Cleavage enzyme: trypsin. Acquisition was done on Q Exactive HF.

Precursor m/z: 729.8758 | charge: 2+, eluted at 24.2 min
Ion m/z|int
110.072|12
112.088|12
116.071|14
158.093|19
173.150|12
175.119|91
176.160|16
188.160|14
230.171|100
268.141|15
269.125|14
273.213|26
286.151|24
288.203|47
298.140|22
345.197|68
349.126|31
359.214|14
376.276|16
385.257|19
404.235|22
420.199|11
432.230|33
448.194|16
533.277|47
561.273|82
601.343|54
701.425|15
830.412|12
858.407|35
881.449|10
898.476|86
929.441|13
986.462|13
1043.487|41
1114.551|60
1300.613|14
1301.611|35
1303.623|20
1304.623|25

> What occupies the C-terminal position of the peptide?
R, arginine.

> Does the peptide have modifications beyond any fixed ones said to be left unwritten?
Yes, list a TMT 6/10/11-plex tag on the N-terminus.

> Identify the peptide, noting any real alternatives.
[TMT6plex]-DSEPAEAGGIQR (firm, 99%)

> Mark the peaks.
ion	m/z
y1	175.12
y6	601.34
y9	898.48
y11	1114.55
b1	345.20
b2	432.23
b3	561.27
b6	858.41
b7	929.44
b8	986.46
b9	1043.49
y1-17	158.09
y2-17	286.15
y9-17	881.45
a2	404.24
a3	533.28
a6	830.41
int. EPA	298.14
immonium R-17	112.09
cleaved tag	230.17

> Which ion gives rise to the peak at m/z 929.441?
The annotation at m/z 929.441 is b7, which stands for the first 7 residues (DSEPAEA), charge 1+.

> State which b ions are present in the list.
b1, b2, b3, b6, b7, b8 and b9.

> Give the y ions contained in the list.
y1, y6, y9 and y11.